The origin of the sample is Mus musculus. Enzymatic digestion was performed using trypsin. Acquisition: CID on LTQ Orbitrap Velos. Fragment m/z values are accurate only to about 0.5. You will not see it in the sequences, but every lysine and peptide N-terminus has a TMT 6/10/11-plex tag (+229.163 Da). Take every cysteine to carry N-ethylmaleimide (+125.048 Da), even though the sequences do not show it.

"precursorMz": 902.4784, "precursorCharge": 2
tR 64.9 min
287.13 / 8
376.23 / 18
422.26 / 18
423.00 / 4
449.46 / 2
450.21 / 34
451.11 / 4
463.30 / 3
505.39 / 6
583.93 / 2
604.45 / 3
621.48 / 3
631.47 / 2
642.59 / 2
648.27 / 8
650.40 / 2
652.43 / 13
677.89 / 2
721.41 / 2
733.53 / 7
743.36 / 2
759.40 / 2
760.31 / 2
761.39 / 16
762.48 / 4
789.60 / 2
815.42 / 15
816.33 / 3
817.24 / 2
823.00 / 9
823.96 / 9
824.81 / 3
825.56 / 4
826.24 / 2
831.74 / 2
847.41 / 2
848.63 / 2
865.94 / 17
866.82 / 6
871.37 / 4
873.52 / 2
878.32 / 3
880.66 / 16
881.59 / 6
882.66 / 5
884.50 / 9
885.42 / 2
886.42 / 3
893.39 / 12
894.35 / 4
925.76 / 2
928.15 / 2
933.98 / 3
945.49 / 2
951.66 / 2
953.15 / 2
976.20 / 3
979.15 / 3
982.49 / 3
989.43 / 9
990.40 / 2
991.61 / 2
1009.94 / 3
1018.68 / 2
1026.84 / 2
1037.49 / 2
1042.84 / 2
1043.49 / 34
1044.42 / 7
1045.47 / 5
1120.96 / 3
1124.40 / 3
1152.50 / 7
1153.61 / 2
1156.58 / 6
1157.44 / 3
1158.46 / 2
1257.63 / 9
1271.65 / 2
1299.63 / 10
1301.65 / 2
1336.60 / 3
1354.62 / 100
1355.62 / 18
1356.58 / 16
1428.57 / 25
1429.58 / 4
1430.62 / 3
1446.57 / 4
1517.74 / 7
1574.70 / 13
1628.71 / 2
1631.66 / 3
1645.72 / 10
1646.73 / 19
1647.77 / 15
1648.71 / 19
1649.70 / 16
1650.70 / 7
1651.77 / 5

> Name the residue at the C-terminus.
K, lysine.

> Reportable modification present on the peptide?
No modification to report.

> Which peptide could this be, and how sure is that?
#1 GYPTICYFEK (very strong)

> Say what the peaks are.
287.13 b1; 376.23 y1; 422.26 a2; 450.21 b2; 451.11 b2 13C; 505.39 y2; 648.27 b4; 652.43 y3; 677.89 y8++; 743.36 b5-H2O; 759.40 y9++; 761.39 b5; 762.48 b5 13C; 815.42 y4; 816.33 y4 13C; 893.39 p-H2O++; 989.43 b6; 990.40 b6 13C; 1043.49 y5; 1044.42 y5 13C; 1152.50 b7; 1153.61 b7 13C; 1156.58 y6; 1157.44 y6 13C; 1257.63 y7; 1299.63 b8; 1336.60 y8-H2O; 1354.62 y8; 1355.62 y8 13C; 1428.57 b9; 1429.58 b9 13C; 1517.74 y9

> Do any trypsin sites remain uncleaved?
No, none.